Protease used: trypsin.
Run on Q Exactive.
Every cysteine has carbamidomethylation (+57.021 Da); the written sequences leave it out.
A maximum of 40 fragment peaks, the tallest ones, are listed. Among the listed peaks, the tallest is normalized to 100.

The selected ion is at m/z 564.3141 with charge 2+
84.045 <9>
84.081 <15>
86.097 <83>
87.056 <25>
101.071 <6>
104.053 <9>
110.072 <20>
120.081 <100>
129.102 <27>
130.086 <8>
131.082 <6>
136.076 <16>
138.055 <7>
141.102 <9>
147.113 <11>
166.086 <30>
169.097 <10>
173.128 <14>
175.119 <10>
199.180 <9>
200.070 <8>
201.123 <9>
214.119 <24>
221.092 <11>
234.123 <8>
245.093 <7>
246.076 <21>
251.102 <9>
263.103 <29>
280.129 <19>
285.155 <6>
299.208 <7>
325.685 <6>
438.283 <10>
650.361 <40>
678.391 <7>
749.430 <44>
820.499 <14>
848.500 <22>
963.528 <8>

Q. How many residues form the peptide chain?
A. The peptide is 10 residues long.

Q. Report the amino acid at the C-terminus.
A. The residue is phenylalanine (F).

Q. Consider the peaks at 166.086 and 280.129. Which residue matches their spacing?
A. The spacing comes out at 114.043. That corresponds to asparagine (N), residue mass 114.043.

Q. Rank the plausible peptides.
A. APIRPDVVNF [99%]

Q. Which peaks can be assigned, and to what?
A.
m/z 120.081: immonium F
m/z 86.097: immonium L/I
m/z 749.430: b7
m/z 650.361: b6
m/z 166.086: y1
m/z 263.103: y2-NH3
m/z 87.056: immonium N
m/z 214.119: int. VN
m/z 848.500: b8
m/z 280.129: y2
m/z 820.499: a8
m/z 438.283: b4
m/z 169.097: b2
m/z 141.102: a2
m/z 678.391: int. PIRPDV
m/z 325.685: b6++

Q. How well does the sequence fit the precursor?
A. The calculated m/z equals 564.3140; accordingly, the error equals +0.1 ppm.

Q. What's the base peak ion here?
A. The m/z 120.081 peak is immonium F, meaning the immonium ion of phenylalanine.